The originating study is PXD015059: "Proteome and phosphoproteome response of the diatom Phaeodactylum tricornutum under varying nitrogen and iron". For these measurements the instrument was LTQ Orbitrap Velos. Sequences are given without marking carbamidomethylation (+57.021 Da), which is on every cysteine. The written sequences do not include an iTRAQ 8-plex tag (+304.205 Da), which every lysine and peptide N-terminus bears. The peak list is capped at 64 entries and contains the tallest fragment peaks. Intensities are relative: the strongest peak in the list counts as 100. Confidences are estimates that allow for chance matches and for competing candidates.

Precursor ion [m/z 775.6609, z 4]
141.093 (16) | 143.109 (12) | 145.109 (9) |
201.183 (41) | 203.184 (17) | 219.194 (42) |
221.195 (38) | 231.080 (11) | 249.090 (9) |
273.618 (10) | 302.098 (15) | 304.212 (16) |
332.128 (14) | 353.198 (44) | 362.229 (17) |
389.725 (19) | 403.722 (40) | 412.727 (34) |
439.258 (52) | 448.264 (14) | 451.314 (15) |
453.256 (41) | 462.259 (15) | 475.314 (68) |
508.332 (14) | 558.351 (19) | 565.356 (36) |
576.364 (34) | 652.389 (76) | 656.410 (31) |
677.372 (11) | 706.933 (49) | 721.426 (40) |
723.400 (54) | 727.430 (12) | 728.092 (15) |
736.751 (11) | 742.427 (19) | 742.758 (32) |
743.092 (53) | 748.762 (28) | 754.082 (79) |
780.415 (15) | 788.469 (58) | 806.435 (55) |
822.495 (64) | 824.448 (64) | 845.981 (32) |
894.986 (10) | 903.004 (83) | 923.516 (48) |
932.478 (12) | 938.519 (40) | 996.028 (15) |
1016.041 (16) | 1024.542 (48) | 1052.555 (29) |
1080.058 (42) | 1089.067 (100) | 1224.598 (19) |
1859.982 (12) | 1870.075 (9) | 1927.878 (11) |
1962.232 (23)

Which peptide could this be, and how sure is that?
GITM[Oxidation]TVEGDANDYTGKGLSGGK 99%

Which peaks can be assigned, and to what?
451.314 -> y1; 508.332 -> y2; 565.356 -> y3; 652.389 -> y4; 822.495 -> y6; 656.410 -> y8 2+; 706.933 -> y9 2+; 788.469 -> y10 2+; 845.981 -> y11 2+; 903.004 -> y12 2+; 938.519 -> y13 2+; 996.028 -> y14 2+; 1024.542 -> y15 2+; 1089.067 -> y16 2+; 362.229 -> b1; 475.314 -> b2; 576.364 -> b3; 723.400 -> b4; 824.448 -> b5; 923.516 -> b6; 1052.555 -> b7; 1224.598 -> b9; 1016.041 -> y15-NH3 2+; 1080.058 -> y16-H2O 2+; 558.351 -> b3-H2O; 806.435 -> b5-H2O; 231.080 -> internal TM[Oxidation]-H2O; 249.090 -> internal TM[Oxidation]; 302.098 -> internal EGD